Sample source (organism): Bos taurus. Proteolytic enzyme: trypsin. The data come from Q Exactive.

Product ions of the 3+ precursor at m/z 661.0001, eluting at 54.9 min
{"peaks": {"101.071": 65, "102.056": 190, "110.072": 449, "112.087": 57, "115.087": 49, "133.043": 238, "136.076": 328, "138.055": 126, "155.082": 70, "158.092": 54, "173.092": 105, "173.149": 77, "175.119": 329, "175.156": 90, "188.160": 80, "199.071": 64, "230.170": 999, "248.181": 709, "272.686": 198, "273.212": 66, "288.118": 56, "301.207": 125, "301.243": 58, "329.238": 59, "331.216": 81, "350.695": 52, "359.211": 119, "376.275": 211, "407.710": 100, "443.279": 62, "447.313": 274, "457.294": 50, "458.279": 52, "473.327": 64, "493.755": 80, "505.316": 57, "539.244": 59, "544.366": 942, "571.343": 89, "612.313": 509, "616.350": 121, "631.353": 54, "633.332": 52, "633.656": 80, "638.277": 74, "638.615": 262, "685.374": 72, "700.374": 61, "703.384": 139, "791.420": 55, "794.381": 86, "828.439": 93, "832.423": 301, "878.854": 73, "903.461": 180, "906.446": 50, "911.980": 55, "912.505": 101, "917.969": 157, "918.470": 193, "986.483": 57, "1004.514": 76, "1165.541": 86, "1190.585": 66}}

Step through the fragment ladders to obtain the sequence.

Taking the precursor at m/z 661.0001 with its charge of 3+, we get a neutral mass of 1979.978 Da.

y series, reading in from the C-terminus, initial value water plus a proton (19.018):
y2 447.313: +428.295 = a gap consistent with A + K(+229.16)
y3 544.366: +97.053 = P
y5 791.420: +247.054 = a gap consistent with C(+57.02) + S
y6 906.446: +115.026 = D
Step from the final y ion to the whole peptide (MH+): 1074.54 = an open gap

The b series is read from the N-terminus and starts from a proton (1.007):
b1 329.238: +328.231 = V with the terminal +229.16
b2 458.279: +129.041 = E
b4 616.350: +158.071 = a gap consistent with A + S, or G + T
b5 703.384: +87.034 = S
b6 832.423: +129.039 = E
b7 903.461: +71.038 = A
b8 1004.514: +101.053 = T
b? 1190.585: +186.071 = a gap consistent with W, or A + D, or E + G

Between the cleavages of b 1004.514 and y 906.446, by the precursor mass: 71.03 = A

Sequence with mass gaps: (+229.16)-VE[158.071]SEATAD[247.054]P[428.295].

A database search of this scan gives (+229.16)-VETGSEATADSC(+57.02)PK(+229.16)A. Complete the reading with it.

TG weighs 158.069, for the gap of 158.071.
SC(+57.02) weighs 247.063, for the gap of 247.054.
K(+229.16)A weighs 428.295, for the gap of 428.295.
Total: 1979.988 Da calculated, 1979.978 Da from the precursor.

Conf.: secure
Peaks accounted for: y2 at 447.313, y3 at 544.366, y3(2+) at 272.686, y5 at 791.420, y6 at 906.446, b1 at 329.238, b2 at 458.279, b4 at 616.350, b5 at 703.384, b6 at 832.423, b7 at 903.461, b8 at 1004.514, b10 at 1190.585, b5-H2O at 685.374, a1 at 301.243, internal ETG at 288.118, imm(E) at 102.056, imm(C(cam)) at 133.043, whole tag at 230.170